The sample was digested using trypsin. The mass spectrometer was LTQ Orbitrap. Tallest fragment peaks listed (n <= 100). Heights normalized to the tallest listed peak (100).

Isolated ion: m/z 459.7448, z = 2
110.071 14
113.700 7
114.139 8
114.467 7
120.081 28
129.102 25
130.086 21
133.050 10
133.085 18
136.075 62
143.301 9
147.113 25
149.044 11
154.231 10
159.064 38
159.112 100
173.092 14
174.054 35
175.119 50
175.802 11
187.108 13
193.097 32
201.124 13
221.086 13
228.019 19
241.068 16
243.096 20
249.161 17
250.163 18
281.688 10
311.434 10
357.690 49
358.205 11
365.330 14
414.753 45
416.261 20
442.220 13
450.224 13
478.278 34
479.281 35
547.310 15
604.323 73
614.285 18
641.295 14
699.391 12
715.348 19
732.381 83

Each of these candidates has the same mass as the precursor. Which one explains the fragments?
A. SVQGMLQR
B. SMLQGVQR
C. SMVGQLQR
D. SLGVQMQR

(A)

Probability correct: 95%
Labelled peaks: 159.112 = a2, 175.119 = y1, 187.108 = b2, 416.261 = y3, 604.323 = y5, 732.381 = y6